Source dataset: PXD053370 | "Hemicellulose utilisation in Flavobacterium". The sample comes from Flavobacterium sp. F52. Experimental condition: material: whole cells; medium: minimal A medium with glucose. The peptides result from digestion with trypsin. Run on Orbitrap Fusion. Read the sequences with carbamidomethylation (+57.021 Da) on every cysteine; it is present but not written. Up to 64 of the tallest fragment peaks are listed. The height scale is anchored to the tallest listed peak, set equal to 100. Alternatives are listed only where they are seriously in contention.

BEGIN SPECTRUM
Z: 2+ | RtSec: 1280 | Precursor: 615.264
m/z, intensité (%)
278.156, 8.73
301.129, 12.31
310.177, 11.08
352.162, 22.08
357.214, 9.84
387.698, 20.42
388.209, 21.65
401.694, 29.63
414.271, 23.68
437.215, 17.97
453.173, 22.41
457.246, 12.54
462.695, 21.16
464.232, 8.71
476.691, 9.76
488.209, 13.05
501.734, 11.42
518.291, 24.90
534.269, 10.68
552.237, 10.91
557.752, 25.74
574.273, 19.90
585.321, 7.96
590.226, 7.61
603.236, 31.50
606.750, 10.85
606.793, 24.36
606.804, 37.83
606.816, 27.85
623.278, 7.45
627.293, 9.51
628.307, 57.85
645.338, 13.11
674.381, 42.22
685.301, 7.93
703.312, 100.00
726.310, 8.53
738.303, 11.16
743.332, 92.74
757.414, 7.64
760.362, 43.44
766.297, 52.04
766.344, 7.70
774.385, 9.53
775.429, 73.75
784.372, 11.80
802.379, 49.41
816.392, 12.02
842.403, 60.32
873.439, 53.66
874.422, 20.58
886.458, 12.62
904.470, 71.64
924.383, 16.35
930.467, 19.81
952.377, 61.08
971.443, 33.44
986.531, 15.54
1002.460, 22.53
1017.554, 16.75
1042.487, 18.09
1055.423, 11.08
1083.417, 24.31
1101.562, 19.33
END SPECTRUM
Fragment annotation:
b7: 952.377
b6: 766.297
b5: 603.236
y8²⁺: 557.752
b8: 1083.417
a7: 924.383
b4: 488.209
a6: 738.303
a8: 1055.423
p-NH3²⁺: 606.750
b7²⁺: 476.691
y4: 627.293
y2: 278.156
y3: 464.232
Peptide: DSERDYWMK
Certainty: very strong, 99%
Runners-up: none
Mods: none
Theoretical neutral mass: 1228.5183 Da
Share of listed intensity explained: 18%
Bond coverage: 6 of 8
Precursor neutral mass: 1228.513 Da
Stretches of unproven order: S2-R4
Further peaks fit a co-eluting peptide: KDIIDACPGIK, 2+, precursor 615.33. Ions: b3 357.214, y4 414.271, b5 585.321, y6 645.338, y7 760.362, b7 816.392, y9 986.531, y10 1101.562